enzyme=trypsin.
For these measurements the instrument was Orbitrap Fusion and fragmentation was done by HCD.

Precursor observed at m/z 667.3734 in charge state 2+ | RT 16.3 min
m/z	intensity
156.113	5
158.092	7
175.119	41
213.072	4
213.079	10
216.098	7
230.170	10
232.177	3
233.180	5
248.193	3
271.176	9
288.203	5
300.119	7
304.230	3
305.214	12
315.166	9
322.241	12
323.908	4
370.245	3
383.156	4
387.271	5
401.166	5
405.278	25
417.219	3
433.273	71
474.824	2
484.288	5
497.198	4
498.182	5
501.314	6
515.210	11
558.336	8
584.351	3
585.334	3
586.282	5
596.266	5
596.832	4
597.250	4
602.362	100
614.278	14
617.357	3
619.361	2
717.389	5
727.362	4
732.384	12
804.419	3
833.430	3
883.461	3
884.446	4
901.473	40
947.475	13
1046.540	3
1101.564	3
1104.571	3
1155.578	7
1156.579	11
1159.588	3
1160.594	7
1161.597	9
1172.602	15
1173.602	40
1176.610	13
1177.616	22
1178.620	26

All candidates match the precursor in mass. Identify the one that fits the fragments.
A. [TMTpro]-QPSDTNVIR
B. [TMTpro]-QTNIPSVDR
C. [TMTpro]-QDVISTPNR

Answer A: [TMTpro]-QPSDTNVIR.

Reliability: 99%
Explained peaks:
- 602.362: y5
- 433.273: b1
- 175.119: y1
- 901.473: y8
- 405.278: a1
- 614.278: int PSDTNV
- 947.475: b6
- 732.384: b4
- 305.214: intact tag
- 515.210: int PSDTN
- 315.166: int TNV
- 271.176: y2-NH3
- 216.098: int TN
- 300.119: int PSD
- 158.092: y1-NH3
- 501.314: y4
- 717.389: y6
- 401.166: int PSDT
- 387.271: y3
- 484.288: y4-NH3
- 288.203: y2
- 884.446: y8-NH3
- 617.357: b3
- 883.461: y8-H2O
- 1046.540: b7
- 584.351: y5-H2O
- 804.419: y7
- 833.430: b5
- 370.245: y3-NH3
- 585.334: y5-NH3